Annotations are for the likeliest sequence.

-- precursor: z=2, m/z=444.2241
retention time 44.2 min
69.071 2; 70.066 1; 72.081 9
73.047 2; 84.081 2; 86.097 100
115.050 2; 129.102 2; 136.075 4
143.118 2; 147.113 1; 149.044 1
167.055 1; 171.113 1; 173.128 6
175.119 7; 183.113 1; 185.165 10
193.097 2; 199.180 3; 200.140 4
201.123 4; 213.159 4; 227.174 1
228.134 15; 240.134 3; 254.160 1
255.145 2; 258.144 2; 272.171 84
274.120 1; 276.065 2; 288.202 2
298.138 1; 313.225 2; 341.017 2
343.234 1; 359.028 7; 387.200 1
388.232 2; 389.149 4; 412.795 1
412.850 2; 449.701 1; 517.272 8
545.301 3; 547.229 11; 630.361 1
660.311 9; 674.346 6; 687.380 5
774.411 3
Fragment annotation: y1 +R at 175.119, y2 +P at 272.171, y3 +D at 387.200, y4 +C[+57.0215] at 547.229, y4^2 at 274.120, y5 +I at 660.311, b2 +GG at 115.050, b3 +I at 228.134, y2-H2O at 254.160, y2-NH3 at 255.145, a3 at 200.140, internal GI-CO at 143.118, internal GI at 171.113, internal II-CO at 199.180, internal II at 227.174, internal C[+57.0215]D at 276.065, internal IC[+57.0215]D at 389.149, imm P at 70.066, imm L/I at 86.097
Peptide call: GGIIC[+57.0215]DPR
Confidence in the match: 0.99
Chemical formula: C36H62N12O12S
Theoretical neutral mass: 886.4331 Da
Precursor error: +0.6 ppm
Explained intensity: 71%
Cleavages seen: 6 of 7
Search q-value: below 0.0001
Residues the ladder does not order: none

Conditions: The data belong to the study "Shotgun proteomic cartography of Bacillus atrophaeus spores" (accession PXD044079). Material from Bacillus atrophaeus ATCC 9372 was analysed. Sample details: strain: ATCC 9372; material: spores; extract: SDS-PAGE single band, trypsin digest. The digest was prepared with trypsin. Recorded on Q Exactive HF.